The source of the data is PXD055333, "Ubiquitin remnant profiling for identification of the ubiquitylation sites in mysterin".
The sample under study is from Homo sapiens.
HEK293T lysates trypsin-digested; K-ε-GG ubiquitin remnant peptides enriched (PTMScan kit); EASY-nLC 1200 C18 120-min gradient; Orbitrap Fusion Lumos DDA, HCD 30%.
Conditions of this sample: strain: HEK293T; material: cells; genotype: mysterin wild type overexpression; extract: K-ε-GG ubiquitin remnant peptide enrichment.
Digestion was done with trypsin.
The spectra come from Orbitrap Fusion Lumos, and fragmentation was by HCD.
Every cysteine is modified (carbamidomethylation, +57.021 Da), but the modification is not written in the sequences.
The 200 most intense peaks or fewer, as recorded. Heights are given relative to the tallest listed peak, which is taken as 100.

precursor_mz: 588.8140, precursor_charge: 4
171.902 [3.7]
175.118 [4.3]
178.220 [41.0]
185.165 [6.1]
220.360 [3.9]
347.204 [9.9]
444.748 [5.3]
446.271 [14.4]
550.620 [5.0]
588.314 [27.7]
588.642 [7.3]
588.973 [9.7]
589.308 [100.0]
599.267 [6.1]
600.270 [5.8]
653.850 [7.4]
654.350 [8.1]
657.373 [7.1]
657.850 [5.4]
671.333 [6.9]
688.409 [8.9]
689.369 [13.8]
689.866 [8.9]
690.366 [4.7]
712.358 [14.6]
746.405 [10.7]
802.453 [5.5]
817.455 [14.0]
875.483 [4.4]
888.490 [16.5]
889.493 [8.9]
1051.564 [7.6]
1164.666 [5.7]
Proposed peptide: LVEEFMLLANM[Oxidation]AVAHK[GG]IHR (strong)
Modifications: oxidation on M11 and a diglycine remnant of ubiquitin on K16
Calculated monoisotopic mass: 2351.2242 Da
Mass error: +1.1 ppm
Backbone bonds with an ion: 4 of 18
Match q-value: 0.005
Protein match: DIS3-like exonuclease 2 (DIS3L2, Q8IYB7)
Position in protein: 581-599
Residues the ladder does not order: L1-M6, N10-H18
What each peak is:
mz,ion
175.118,y1
185.165,a2
653.850,y10++
654.350,y10++ 13C
657.373,y11-CH4SO++
689.369,y11++
689.866,y11++ 13C
690.366,y11++ 13C2
802.453,y13++